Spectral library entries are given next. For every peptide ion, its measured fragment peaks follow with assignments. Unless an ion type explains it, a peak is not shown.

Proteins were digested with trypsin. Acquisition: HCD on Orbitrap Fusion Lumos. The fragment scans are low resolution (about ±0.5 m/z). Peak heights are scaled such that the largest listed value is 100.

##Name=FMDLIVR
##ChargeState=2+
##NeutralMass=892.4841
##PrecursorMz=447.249
ProductMz,Height,ion
158.12,3,y1-NH3
175.14,10,y1
251.14,36,a2
257.24,5,y2-NH3
274.22,4,y2
279.15,5,b2
370.31,2,y3-NH3
387.34,11,y3
388.35,2,y3 13C
394.18,8,b3
395.25,2,b3 13C
500.40,26,y4
501.38,8,y4 13C
598.39,2,y5-NH3
615.43,100,y5
616.42,36,y5 13C
746.46,37,y6
747.44,17,y6 13C
Assignment confidence: confident, 99%

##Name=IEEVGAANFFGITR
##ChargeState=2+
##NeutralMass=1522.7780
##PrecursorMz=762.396
ProductMz,Height,ion
175.09,6,y1
215.15,17,a2
243.20,42,b2
276.16,7,y2
372.16,36,b3
446.31,11,y4
471.23,5,b4
500.27,5,a5
575.37,5,y5-H2O
593.37,11,y5
594.28,5,y5 13C
740.45,8,y6
854.55,25,y7
855.53,13,y7 13C
925.49,35,y8
926.54,12,y8 13C
996.55,18,y9
997.54,5,y9 13C
1036.52,6,y10-NH3
1053.60,100,y10
1054.61,45,y10 13C
1152.59,28,y11
1153.61,12,y11 13C
1281.75,21,y12
1282.78,18,y12 13C
Assignment confidence: confident, 99%

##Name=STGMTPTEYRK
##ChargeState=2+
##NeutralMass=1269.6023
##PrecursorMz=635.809
ProductMz,Height,ion
161.02,6,a2
171.05,3,b2-H2O
189.02,10,b2
228.09,14,b3-H2O
246.10,16,b3
303.22,7,y2
377.24,4,b4
397.44,17,y6++
447.87,16,y7++
460.21,6,b5-H2O
466.35,13,y3
478.20,7,b5
479.10,3,b5 13C
532.92,8,y9-H2O++
541.93,10,y9++
595.35,4,y4
626.67,12,prec-H2O++
696.32,8,y5
775.49,2,y6-H2O
776.45,4,y6-NH3
793.51,100,y6
794.47,33,y6 13C
876.51,3,y7-H2O
894.49,31,y7
895.46,16,y7 13C
1025.57,7,y8
1026.55,4,y8 13C
1082.60,30,y9
1083.59,13,y9 13C
Assignment confidence: confident, 99%